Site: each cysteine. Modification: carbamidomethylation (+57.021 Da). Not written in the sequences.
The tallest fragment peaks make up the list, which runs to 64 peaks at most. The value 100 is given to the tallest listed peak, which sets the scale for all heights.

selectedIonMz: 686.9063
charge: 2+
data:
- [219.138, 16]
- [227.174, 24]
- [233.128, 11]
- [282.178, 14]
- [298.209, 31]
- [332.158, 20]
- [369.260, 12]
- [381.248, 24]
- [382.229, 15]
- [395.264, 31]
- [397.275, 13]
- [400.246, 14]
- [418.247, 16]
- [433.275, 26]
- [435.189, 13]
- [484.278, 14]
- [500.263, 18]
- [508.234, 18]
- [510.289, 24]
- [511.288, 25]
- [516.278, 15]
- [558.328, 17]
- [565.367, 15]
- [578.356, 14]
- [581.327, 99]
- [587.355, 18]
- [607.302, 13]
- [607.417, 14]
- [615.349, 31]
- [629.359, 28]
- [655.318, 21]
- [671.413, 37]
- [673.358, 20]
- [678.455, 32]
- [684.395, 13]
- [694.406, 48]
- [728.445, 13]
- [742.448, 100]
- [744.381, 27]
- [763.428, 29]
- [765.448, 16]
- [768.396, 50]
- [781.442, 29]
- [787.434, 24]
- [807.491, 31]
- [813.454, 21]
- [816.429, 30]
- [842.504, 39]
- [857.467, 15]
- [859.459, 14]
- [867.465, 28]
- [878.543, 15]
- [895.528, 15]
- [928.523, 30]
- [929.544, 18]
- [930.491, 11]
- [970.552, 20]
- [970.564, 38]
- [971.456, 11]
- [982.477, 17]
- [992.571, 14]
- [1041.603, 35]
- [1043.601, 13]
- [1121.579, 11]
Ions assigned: 219.138 is y2, 227.174 is b2, 298.209 is b3, 558.328 is b5, 671.413 is b6, 742.448 is b7, 970.564 is b9, 1041.603 is b10, 684.395 is y7-H2O, 332.158 is internal AYP, 381.248 is internal PIAV, 510.289 is internal PIAVE, 581.327 is internal PIAVEA
Proposed peptides:
- LIAYPIAVEALSL: 0.98
Elemental formula: C66H109N13O18
Monoisotopic mass: 1371.8014 Da
Precursor error: -2.4 ppm
Explained intensity: 31%
Bond coverage: 8 of 12
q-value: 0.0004
Source protein: Maltose/maltodextrin-binding periplasmic protein (malE, P0AEX9)
Taxon: Escherichia coli
Neutral mass: 1371.798 Da
Order not fixed by the main ion series: Y4-P5, V8-E9, S12-L13

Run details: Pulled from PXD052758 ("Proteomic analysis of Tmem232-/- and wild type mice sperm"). The analysed material came from Mus musculus. Proteolysis: trypsin. Instrument of acquisition: timsTOF Pro. Peaks come from MaxQuant's processed lists, in which most multiply charged fragments are given as 1+.